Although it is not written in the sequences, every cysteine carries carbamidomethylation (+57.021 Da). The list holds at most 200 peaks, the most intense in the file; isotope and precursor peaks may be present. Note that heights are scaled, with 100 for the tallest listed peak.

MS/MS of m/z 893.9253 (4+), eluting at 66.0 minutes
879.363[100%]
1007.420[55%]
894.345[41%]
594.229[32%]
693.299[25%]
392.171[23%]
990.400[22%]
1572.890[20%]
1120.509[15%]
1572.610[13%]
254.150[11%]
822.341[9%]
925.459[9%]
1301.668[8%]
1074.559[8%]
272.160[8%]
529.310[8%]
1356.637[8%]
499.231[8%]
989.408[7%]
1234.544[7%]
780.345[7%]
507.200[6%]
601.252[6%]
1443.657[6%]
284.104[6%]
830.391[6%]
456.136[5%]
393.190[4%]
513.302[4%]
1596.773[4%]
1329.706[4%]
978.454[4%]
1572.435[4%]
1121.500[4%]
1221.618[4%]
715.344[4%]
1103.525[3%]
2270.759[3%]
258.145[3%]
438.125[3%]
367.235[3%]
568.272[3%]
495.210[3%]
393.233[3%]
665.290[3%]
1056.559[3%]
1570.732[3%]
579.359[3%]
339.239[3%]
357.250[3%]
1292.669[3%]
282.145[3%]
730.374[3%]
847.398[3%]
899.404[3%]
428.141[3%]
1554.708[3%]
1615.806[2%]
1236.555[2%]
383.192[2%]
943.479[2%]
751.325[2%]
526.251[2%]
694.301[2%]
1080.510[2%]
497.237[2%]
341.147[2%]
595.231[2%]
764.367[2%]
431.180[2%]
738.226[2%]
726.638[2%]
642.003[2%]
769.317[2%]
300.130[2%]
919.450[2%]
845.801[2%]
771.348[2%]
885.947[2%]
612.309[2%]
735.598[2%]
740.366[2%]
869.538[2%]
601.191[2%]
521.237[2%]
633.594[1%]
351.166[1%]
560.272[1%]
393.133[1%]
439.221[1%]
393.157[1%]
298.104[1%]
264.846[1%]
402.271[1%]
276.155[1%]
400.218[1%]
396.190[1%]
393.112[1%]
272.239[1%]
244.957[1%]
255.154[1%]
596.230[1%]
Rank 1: LGTLQSDDILCLERPDQPTWNIQGEVSDCGR - strong, 90%
Calculated monoisotopic mass: 3571.6671 Da; Mass error: +1.4 ppm; Bond coverage: 14 of 30; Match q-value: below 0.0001; Protein: Prolyl endopeptidase (W8GKU3); Protein's organism: Schistosoma mansoni; Measured neutral mass: 3571.672 Da; Residues the ladder does not order: L1-T3, L4-Q5, S6-D8, C11-W20, C29-R31
Marked peaks: 254.15: b3-H2O | 255.15: b3-H2O iso1 | 272.16: b3 | 341.15: int(PDQ) | 367.24: b4-H2O | 392.17: y3 | 400.22: int(GTLQ) | 431.18: y8-H2O++ | 495.21: y9-H2O++ | 499.23: int(PTWN) | 507.20: y4 | 513.30: b5 | 594.23: y5 | 595.23: y5 iso1 | 596.23: y5 iso2 | 693.30: y6 | 694.30: y6 iso1 | 822.34: y7 | 830.39: b8 | 879.36: y8 | 925.46: b9-H2O | 943.48: b9 | 989.41: y9-H2O | 990.40: y9-NH3 | 1007.42: y9 | 1056.56: b10 | 1120.51: y10 | 1234.54: y11

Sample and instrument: This one is from Schistosoma mansoni. Sample conditions: material: esophageal fragment; time: adult, 45 days after mouse infection. Proteolysis: trypsin.